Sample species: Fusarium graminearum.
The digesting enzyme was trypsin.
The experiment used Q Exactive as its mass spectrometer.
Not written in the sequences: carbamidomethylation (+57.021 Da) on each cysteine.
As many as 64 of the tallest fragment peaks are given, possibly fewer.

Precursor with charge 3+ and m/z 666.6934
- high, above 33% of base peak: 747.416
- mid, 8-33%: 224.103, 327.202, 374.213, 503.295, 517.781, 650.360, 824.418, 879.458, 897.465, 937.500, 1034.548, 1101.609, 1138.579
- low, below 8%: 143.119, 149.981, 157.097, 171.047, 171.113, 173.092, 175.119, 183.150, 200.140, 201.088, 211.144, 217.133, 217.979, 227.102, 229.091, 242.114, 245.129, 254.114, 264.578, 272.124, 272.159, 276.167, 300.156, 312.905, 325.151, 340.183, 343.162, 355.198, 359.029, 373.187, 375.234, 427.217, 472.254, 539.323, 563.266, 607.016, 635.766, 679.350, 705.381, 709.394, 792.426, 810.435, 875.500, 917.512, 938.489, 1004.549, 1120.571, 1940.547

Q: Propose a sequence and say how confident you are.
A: EAAAKPEISPSGIPFQVTR
Assignment confidence: confident

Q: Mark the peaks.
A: 747.416 -> y6 | 374.213 -> y6^2 | 650.360 -> y5 | 503.295 -> y4 | 1138.579 -> b12 | 1101.609 -> y10 | 879.458 -> b9-H2O | 897.465 -> b9 | 224.103 -> internal PSG-H2O | 917.512 -> y8 | 427.217 -> internal PEIS | 242.114 -> internal PSG | 227.102 -> internal PE | 1004.549 -> y9 | 373.187 -> internal PFQ | 183.150 -> internal IP-CO | 217.133 -> internal PF-CO | 1120.571 -> b12-H2O | 810.435 -> b8 | 245.129 -> internal PF | 679.350 -> b7-H2O | 343.162 -> b4 | 175.119 -> y1 | 472.254 -> internal PFQV | 173.092 -> a2 | 792.426 -> b8-H2O | 254.114 -> b3-H2O | 325.151 -> b4-H2O | 276.167 -> y2 | 355.198 -> internal KPE | 375.234 -> y3 | 272.124 -> b3 | 211.144 -> internal IP | 200.140 -> internal AK | 201.088 -> b2
Probable co-eluting peptide: LGEPLDSNTFIK, 2+, precursor 667.35. Ions: 171.113 -> b2 | 300.156 -> b3 | 824.418 -> y7 | 937.500 -> y8 | 1034.548 -> y9